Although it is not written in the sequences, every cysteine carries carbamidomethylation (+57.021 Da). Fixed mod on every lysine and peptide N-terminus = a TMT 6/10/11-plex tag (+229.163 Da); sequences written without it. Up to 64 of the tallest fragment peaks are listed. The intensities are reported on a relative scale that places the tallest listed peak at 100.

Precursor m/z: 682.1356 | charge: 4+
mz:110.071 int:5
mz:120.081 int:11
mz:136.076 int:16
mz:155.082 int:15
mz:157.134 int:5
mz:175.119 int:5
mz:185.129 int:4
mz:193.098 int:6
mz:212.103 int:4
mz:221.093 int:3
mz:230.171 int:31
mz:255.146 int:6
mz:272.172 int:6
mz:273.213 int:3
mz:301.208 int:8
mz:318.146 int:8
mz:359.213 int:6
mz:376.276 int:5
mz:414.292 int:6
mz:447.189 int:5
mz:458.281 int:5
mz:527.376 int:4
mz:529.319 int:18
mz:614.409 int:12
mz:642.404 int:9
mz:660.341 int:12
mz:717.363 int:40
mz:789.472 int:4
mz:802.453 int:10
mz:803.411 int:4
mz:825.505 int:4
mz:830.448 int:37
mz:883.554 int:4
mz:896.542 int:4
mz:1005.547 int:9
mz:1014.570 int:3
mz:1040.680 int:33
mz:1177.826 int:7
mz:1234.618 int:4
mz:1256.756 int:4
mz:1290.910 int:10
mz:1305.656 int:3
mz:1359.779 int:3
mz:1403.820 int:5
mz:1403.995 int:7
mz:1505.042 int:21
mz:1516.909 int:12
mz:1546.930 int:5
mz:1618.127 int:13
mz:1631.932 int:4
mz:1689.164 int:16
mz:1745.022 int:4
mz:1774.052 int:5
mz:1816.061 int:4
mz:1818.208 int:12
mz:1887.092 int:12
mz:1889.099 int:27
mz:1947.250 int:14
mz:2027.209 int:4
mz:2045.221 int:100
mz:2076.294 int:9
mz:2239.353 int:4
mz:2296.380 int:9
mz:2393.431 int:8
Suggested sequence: LALSPNAQVLALASGSSIHLYNTR, probability 90%
Mods: only the fixed ones
Theoretical neutral mass: 2724.5126 Da
Error: +0.3 ppm
Source protein: Transducin beta-like protein 2 (TBL2, Q9Y4P3)
Organism: Homo sapiens
Observed mass: 2724.513 Da
Stretches of unproven order: L1-A2, P5-N6, Q8-L12, S14-I18, H19-T23
Explained peaks: 110.071 [imm H] | 136.076 [imm Y] | 175.119 [y1] | 230.171 [intact tag] | 414.292 [b2] | 527.376 [b3] | 614.409 [b4] | 803.411 [y6] | 825.505 [b6] | 896.542 [b7] | 1234.618 [y11] | 1305.656 [y12]

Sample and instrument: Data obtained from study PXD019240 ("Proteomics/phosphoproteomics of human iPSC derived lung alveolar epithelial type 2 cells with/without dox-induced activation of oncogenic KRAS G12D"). The biological source of the sample is Homo sapiens. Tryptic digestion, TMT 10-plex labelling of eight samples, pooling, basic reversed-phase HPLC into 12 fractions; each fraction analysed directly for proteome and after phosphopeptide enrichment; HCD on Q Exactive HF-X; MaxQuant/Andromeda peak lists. Sample conditions: strain: iPSC line with NKX2-1 GFP and SFTPC tdTomato reporters; material: iPSC-derived alveolar epithelial type 2 cells; genotype: doxycycline-inducible KRAS G12D in AAVS1; extract: whole proteome; tmt mix: doxycycline vs vehicle. The sample was digested using trypsin. Note that the instrument was Q Exactive HF-X. These are deconvoluted peaks, so an ion of higher charge, the precursor included, can appear at its 1+ m/z.